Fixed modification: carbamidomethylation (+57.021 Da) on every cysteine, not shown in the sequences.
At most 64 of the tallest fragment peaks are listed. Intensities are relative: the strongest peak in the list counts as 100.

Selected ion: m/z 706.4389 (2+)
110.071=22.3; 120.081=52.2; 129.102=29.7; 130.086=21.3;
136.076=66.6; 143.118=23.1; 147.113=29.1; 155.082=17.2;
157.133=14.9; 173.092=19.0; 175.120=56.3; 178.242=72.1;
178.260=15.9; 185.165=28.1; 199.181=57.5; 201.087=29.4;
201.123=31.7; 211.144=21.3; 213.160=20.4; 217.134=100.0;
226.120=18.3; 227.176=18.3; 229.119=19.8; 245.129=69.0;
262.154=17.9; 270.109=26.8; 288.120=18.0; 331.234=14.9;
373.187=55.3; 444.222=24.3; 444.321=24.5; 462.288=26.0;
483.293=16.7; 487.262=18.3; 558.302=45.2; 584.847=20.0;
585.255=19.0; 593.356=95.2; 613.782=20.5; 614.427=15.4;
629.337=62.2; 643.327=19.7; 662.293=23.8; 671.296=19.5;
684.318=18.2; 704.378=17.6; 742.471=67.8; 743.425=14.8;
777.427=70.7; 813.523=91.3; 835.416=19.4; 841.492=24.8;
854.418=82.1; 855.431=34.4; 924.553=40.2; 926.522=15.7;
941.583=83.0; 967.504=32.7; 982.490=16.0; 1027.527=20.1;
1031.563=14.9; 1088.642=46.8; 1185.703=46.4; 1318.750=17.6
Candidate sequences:
* LLPFQAGAAVLALK, 99%
Modified residues: none; Elemental formula: C68H114N16O16; Monoisotopic mass: 1410.8599 Da; Precursor error: +2.4 ppm; Bonds covered: 8 of 13; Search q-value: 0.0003; Stretches of unproven order: A6-A8, A9-V10, A12-L13
Assignments:
147.113  y1
331.234  y3
444.321  y4
614.427  y6
813.523  y9
941.583  y10
1088.642  y11
1185.703  y12
593.356  y12^2+
227.176  b2
129.102  y1-H2O
130.086  y1-NH3
924.553  y10-NH3
584.847  y12-NH3^2+
199.181  a2
373.187  internal PFQ
120.081  immonium F

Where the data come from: Sample origin: Moorella thermoacetica ATCC 39073. Experimental condition: strain: ATCC 39073. The proteins were cleaved with trypsin. MS/MS on Orbitrap Fusion Lumos, fragmentation by HCD.